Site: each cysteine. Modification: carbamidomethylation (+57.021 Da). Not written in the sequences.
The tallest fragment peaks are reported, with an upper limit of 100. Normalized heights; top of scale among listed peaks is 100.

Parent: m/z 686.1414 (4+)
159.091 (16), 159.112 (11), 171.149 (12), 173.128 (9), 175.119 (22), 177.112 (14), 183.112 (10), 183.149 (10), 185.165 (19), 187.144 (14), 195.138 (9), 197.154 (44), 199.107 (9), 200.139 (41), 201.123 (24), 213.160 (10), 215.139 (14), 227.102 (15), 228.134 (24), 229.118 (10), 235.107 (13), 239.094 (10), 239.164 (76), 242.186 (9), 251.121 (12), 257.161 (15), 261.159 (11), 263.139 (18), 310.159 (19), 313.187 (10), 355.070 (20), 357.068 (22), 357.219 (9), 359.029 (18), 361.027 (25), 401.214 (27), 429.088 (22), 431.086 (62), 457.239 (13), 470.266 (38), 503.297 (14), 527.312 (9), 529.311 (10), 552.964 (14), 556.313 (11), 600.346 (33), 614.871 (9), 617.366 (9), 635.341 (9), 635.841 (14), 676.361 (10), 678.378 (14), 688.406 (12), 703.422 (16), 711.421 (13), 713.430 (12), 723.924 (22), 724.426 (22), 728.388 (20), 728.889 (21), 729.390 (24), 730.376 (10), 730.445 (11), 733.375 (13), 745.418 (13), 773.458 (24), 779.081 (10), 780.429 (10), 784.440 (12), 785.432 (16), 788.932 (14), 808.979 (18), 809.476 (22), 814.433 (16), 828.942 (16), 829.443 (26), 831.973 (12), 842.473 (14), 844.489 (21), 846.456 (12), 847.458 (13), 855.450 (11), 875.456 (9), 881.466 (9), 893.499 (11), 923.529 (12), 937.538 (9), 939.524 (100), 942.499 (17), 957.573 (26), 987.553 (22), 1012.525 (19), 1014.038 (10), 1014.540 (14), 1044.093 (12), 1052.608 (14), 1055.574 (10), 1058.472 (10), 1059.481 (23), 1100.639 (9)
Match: DNKVVVLEDLAVAFKLKTQQVIDR, good
Modified residues: none; Molecular formula: C123H209N33O37; Share of listed intensity explained: 13%; Cleavages seen: 12 of 23; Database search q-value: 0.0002; Organism: Drosophila melanogaster; Neutral mass: 2740.536 Da
Assignments:
* 175.119 = y1
* 457.239 = b4
* 556.313 = b5
* 614.871 = y10^2+
* 688.406 = y11^2+
* 723.924 = y12^2+
* 724.426 = y12^2+ M+1
* 773.458 = y13^2+
* 808.979 = y14^2+
* 809.476 = y14^2+ M+1
* 987.553 = y8
* 1012.525 = b9
* 1044.093 = y18^2+
* 1100.639 = y9

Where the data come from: Species: Drosophila melanogaster. The sample: material: ovary; genotype: transgenic Zucchini-TurboID; treatment: bait: Zucchini-TurboID; extract: streptavidin-enriched biotinylated peptides. Proteolysis: trypsin. The instrument in this experiment was Orbitrap Eclipse; ions were fragmented by HCD.